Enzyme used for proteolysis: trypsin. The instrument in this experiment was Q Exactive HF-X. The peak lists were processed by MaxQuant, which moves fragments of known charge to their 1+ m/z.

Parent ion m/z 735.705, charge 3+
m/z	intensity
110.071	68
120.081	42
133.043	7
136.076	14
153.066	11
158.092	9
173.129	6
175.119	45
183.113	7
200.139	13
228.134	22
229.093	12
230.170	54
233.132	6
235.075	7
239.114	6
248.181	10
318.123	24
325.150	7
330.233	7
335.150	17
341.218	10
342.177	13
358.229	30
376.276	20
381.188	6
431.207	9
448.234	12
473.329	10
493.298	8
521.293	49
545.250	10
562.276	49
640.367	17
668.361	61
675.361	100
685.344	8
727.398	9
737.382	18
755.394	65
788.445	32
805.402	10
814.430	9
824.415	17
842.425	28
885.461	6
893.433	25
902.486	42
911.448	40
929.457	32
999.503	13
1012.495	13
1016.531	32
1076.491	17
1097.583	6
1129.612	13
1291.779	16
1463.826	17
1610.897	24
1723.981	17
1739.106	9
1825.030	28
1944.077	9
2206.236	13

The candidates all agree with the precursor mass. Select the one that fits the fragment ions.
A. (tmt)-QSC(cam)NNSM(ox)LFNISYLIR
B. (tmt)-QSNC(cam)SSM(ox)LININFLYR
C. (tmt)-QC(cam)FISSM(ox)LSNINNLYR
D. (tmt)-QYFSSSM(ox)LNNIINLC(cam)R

Selected: D, (tmt)-QYFSSSM(ox)LNNIINLC(cam)R. Matching the b and y ions to the spectrum gives 2 for A, 2 for B, 2 for C and 16 for D.

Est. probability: 99%
Interpreted peaks: F immonium 120.081, C(cam) immonium 133.043, Y immonium 136.076, y1-NH3 158.092, y1 175.119, internal-LN-CO 200.139, internal-LN 228.134, internal-NN 229.093, whole tag 230.170, internal-SM(ox) 235.075, y2-NH3 318.123, a1 330.233, y2 335.150, internal-NII 341.218, internal-LNN 342.177, b1 358.229, y3-NH3 431.207, y3 448.234, a2 493.298, b2 521.293, y4-NH3 545.250, y4 562.276, a3 640.367, b3 668.361, y5 675.361, a4 727.398, b4-H2O 737.382, b4 755.394, y6 788.445, a5 814.430, b5-H2O 824.415, b5 842.425, y7-NH3 885.461, y7 902.486, b6-H2O 911.448, b6 929.457, y8-NH3 999.503, b7-CH4SO 1012.495, y8 1016.531, b7 1076.491, y9 1129.612